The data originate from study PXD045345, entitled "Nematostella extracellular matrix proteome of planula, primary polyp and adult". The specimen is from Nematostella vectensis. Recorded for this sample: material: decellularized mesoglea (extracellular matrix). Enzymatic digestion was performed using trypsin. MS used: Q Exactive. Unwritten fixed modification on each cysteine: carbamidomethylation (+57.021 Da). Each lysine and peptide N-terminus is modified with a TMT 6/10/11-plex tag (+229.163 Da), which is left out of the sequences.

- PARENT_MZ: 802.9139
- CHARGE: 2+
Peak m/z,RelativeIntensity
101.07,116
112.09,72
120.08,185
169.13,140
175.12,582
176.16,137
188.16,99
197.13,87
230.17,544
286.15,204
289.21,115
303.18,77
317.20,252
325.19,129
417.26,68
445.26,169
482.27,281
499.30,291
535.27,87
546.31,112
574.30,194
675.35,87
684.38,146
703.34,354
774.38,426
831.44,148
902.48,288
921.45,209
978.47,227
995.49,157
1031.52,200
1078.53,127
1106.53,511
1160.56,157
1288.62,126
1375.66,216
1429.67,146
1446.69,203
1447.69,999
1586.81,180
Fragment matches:
175.12: y1
303.18: y2
499.30: y4
684.38: y6
831.44: y7
902.48: y8
1031.52: y9
1160.56: y10
1288.62: y11
317.20: b1
445.26: b2
574.30: b3
703.34: b4
774.38: b5
921.45: b6
978.47: b7
1106.53: b8
286.15: y2-NH3
482.27: y4-NH3
289.21: a1
417.26: a2
546.31: a3
675.35: a4
1078.53: a8
169.13: internal PV-CO
197.13: internal PV
325.19: internal QPV
101.07: imm. Q
112.09: imm. R-NH3
120.08: imm. F
230.17: whole tag
Call: SQEEAFGQPVQR 99%
Mods: only the fixed ones; Elemental formula: C66[13C]4H110N19[15N]O23; Error: -1.5 ppm; Share of listed intensity explained: 75%; Backbone bonds with an ion: 10 of 11; Source protein: FERM domain-containing protein (NEMVEDRAFT_v1g212713, A7SIB3); Location: 371-382; Protein's organism: Nematostella vectensis; Observed mass: 1603.813 Da